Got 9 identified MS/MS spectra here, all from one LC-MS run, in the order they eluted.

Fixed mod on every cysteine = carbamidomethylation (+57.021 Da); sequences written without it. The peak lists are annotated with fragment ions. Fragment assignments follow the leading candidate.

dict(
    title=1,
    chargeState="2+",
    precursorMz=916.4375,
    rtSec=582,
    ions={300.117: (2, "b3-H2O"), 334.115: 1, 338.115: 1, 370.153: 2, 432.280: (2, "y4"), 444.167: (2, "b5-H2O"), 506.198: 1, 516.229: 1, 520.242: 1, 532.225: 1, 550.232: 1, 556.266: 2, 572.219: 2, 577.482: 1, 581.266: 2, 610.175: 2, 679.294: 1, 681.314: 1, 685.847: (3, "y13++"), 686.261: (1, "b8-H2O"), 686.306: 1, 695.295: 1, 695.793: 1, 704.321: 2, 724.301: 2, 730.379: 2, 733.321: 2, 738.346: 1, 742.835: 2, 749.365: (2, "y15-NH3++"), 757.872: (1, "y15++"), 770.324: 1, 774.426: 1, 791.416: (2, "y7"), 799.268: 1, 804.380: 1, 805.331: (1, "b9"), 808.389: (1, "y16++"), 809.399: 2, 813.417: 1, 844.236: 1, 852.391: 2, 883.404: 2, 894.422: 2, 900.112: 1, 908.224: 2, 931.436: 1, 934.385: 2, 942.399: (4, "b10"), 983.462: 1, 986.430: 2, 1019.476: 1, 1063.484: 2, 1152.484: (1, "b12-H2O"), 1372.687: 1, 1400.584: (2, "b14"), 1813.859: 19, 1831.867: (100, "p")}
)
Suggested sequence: ESTGSGANTHVETETLAK - 0.90
Modified residues: none; Elemental formula: C74H122N22O32

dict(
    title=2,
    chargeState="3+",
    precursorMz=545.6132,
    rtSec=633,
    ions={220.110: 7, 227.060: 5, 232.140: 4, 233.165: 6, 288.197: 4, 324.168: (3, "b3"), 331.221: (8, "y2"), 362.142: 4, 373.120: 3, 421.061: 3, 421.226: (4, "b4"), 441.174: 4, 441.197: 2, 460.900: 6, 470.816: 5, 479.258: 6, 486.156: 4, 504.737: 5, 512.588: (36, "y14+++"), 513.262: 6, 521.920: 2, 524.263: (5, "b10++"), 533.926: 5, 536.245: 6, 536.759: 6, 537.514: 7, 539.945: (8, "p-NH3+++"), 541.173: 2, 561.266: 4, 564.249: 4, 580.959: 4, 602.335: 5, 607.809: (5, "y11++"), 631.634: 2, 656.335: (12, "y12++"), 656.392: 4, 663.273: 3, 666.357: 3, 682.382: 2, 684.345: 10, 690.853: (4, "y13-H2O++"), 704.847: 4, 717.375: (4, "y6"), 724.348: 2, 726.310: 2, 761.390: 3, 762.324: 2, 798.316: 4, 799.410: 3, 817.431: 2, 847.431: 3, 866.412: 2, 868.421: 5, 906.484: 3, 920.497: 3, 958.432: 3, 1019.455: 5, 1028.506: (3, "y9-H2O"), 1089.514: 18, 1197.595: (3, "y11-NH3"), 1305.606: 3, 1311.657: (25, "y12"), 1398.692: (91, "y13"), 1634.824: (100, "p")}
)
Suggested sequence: VHSPPASLEEAADRR - 0.90
Modified residues: none; Elemental formula: C68H111N23O24

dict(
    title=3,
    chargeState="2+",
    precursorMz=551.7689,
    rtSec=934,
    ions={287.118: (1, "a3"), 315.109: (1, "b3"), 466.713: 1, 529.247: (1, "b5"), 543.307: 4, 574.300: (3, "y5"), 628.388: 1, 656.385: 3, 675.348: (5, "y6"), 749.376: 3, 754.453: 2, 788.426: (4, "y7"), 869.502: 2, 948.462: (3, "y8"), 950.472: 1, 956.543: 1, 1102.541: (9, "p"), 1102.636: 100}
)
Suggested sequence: GPCLTGPICK - 0.90
Modified residues: only the fixed ones; Elemental formula: C46H79N13O14S2

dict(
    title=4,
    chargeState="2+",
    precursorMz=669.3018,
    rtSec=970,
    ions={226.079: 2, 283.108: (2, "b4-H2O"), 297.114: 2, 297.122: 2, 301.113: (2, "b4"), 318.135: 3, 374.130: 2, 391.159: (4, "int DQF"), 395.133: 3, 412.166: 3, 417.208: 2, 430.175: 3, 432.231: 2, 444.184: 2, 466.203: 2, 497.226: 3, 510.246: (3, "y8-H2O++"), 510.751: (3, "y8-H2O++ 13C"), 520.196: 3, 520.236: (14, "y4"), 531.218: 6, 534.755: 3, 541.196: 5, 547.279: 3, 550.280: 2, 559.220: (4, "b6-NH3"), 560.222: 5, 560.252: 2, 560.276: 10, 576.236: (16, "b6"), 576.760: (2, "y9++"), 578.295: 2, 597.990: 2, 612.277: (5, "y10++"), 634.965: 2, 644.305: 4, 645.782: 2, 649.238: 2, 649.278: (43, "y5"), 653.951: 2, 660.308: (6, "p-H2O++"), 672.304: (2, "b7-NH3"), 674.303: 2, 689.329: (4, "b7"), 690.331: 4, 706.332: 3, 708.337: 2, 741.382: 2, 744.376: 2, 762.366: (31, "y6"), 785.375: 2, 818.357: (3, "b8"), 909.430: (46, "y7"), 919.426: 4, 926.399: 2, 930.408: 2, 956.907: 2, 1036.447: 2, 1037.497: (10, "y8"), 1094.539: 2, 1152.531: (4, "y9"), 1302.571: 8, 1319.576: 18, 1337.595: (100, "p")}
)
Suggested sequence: GGADQFIEESER - 0.99
Modified residues: none; Elemental formula: C55H84N16O23

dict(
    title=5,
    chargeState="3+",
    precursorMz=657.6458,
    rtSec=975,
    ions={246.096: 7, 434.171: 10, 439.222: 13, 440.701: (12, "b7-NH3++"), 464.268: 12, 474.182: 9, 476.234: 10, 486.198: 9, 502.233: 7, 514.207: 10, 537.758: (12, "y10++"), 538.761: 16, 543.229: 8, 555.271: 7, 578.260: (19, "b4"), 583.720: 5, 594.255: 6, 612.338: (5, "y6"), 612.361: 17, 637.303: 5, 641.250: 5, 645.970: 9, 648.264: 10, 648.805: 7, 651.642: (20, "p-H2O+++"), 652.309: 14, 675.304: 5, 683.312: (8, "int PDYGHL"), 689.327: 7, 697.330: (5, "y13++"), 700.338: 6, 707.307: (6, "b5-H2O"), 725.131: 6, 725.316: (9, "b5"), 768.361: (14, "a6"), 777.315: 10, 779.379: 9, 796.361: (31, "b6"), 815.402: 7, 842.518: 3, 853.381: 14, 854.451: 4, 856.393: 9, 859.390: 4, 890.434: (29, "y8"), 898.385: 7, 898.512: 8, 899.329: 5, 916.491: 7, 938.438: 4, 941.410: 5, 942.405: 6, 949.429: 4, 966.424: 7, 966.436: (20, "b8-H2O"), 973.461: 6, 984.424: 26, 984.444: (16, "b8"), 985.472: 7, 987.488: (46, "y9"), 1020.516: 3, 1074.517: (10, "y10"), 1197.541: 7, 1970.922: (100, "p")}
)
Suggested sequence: EREYFATSPDYGHLASK - 0.90
Modified residues: none; Elemental formula: C88H127N23O29; Protein match: Dynamin-related protein 1E-like (LOC104245072, A0A1U7YAG0)

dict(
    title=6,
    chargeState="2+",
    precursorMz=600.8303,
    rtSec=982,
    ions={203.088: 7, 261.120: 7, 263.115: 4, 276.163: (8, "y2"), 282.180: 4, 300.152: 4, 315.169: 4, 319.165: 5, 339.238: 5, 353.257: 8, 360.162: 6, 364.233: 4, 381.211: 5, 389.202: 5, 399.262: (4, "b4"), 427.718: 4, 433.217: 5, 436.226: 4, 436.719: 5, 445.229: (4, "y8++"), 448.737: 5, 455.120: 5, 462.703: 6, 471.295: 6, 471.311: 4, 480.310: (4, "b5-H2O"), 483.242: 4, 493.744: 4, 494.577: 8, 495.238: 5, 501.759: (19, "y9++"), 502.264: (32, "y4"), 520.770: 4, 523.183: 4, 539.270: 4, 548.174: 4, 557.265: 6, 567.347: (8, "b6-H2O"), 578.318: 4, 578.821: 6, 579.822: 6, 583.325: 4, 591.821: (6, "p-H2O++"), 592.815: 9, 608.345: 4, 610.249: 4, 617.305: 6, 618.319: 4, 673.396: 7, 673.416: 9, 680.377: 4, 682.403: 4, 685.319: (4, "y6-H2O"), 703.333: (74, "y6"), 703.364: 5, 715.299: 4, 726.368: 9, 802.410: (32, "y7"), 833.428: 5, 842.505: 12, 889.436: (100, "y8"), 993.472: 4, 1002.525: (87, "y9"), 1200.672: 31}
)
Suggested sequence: VVLSVSNPETR - 0.99
Modified residues: none; Elemental formula: C51H89N15O18

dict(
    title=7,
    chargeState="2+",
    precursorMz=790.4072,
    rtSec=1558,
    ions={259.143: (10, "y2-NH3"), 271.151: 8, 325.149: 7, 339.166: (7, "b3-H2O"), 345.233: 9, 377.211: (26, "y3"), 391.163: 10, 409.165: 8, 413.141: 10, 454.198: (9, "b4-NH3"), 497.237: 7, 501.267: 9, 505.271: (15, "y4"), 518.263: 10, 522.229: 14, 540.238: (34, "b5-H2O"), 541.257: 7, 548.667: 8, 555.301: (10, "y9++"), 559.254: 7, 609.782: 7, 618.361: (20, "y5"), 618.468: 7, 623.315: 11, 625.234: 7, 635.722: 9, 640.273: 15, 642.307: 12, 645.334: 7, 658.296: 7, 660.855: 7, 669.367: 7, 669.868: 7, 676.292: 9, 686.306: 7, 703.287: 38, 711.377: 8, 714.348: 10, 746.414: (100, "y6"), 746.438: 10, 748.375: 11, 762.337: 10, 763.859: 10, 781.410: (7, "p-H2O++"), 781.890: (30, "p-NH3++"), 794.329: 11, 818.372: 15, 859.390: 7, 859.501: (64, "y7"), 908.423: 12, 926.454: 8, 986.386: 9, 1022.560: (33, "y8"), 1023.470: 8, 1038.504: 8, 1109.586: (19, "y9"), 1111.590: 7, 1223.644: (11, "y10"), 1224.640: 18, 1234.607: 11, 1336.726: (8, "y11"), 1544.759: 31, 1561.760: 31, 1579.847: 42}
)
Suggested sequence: ENLNSYIQLQTTR - 0.99
Modified residues: none; Elemental formula: C67H110N20O24; Protein match: Ribosomal protein S4 (rps4, Q5M9U0)

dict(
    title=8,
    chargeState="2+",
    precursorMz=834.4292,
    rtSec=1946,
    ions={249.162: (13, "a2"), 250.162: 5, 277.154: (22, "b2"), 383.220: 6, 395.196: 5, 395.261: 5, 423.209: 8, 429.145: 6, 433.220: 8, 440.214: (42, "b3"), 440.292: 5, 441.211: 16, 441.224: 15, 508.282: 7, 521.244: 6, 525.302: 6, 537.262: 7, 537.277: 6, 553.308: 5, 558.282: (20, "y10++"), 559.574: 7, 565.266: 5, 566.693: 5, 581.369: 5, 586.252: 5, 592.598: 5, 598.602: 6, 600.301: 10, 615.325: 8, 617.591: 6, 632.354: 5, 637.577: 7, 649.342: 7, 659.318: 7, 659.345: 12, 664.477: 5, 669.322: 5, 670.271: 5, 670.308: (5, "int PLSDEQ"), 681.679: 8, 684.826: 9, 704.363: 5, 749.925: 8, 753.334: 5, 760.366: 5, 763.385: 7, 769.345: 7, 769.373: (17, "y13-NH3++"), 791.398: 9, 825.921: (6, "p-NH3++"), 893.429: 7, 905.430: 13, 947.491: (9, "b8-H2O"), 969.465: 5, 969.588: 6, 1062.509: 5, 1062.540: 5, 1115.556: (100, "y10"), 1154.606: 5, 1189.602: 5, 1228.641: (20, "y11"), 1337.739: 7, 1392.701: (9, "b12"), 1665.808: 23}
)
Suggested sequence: IYYLPLSDEQVAEK - 0.90
Modified residues: none; Elemental formula: C77H118N16O25

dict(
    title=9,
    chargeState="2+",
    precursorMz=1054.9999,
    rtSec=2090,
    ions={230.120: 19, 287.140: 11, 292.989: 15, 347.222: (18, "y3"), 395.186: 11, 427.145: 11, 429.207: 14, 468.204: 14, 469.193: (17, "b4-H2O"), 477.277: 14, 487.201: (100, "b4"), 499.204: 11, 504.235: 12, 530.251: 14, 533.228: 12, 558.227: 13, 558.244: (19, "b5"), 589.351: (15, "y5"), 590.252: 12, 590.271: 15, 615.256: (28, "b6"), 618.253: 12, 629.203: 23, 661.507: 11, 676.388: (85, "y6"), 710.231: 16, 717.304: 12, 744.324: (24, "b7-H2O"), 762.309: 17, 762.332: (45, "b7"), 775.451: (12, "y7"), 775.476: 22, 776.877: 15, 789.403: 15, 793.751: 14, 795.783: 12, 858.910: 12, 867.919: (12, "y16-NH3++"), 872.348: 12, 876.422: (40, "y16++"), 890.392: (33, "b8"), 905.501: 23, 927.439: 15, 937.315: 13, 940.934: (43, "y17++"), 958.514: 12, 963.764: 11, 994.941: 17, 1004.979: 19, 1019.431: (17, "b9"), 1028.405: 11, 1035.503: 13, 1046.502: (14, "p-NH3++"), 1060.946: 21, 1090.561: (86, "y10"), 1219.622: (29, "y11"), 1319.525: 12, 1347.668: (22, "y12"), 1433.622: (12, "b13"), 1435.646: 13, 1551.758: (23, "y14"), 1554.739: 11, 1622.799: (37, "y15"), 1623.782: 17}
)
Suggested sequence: DIEEAGFQEGEEVSLESLK - 0.99
Modified residues: none; Elemental formula: C90H141N21O37

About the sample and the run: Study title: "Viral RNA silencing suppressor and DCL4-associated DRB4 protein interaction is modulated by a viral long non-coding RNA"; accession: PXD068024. In terms of species, the sample is from Nicotiana benthamiana. The study searches for host protein partners of the beet necrotic yellow vein virus silencing suppressor p14 in Nicotiana benthamiana leaves. Partners were captured by anti-Flag immunoprecipitation of transiently expressed Flag-p14 (against untagged p14) and by TurboID proximity labelling of TurboID-EYFP-p14 (against TurboID-EYFP), three biological replicates per construct, followed by LC-MS/MS. Experimental condition: material: leaf; treatment: TurboID-EYFP-p14 (bait); extract: streptavidin enrichment of biotinylated proteins; dose: 200 µM biotin; time: 40 h post-infiltration plus 6 h biotin; method: timsTOF Pro 2, DDA. Protease: trypsin.